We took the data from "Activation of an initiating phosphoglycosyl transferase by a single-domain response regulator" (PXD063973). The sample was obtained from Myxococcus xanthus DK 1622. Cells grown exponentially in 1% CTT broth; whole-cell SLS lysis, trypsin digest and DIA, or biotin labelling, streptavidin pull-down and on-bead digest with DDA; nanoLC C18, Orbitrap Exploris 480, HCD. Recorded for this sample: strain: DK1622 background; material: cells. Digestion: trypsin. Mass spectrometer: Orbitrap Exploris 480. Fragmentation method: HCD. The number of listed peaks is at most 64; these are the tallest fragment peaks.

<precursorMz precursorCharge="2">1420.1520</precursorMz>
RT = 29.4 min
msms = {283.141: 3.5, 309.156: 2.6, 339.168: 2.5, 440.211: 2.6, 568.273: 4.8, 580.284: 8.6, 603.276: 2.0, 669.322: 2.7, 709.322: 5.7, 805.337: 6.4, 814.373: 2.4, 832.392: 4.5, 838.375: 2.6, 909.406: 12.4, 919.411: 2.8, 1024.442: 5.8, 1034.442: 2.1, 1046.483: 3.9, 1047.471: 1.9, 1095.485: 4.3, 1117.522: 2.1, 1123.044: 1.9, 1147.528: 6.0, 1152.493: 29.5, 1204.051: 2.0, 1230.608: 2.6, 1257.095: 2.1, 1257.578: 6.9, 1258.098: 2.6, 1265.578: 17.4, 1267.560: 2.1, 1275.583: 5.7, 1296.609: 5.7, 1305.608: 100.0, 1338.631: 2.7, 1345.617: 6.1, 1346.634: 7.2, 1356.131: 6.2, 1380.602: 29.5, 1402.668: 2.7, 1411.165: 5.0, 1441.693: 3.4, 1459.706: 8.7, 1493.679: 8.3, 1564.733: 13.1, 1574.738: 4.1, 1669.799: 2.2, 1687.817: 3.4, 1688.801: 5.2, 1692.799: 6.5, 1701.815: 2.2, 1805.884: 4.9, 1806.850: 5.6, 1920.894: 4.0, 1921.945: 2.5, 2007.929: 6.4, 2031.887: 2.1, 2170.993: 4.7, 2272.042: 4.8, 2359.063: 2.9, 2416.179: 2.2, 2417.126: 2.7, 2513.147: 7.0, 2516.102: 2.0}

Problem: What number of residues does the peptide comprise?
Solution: Number of residues: 29.

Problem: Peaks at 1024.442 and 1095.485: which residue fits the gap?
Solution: The difference is 71.043, which corresponds to alanine (A), residue mass 71.037.

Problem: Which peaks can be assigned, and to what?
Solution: 309.156 (b4-H2O), 339.168 (internal PPGS), 568.273 (b7), 580.284 (y6), 603.276 (internal PPGSTY), 669.322 (b8), 709.322 (y7), 814.373 (b9-H2O), 832.392 (b9), 838.375 (y8), 909.406 (y9), 919.411 (b10), 1024.442 (y10), 1034.442 (b11), 1095.485 (y11), 1147.528 (b12), 1152.493 (y12), 1257.095 (y25²⁺), 1257.578 (b13-H2O), 1265.578 (y13), 1275.583 (b13), 1296.609 (y26-H2O²⁺), 1305.608 (y26²⁺), 1346.634 (b14), 1356.131 (y27²⁺), 1380.602 (y14), 1411.165 (parent-H2O²⁺), 1441.693 (b15-H2O), 1459.706 (b15), 1493.679 (y15), 1564.733 (y16), 1574.738 (b16), 1669.799 (b17-H2O), 1687.817 (b17), 1692.799 (y17), 1805.884 (y18), 1920.894 (y19), 2007.929 (y20), 2170.993 (y21), 2272.042 (y22), 2359.063 (y23), 2513.147 (y25)

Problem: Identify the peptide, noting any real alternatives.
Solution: GATPPGSTYSDLQAIDIGADAEEGRYGGA
Confidence: 99%

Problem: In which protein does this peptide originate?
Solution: Cytochrome c oxidase, subunit IV (MXAN_6089, Q1CZE9), residues 107 to 135.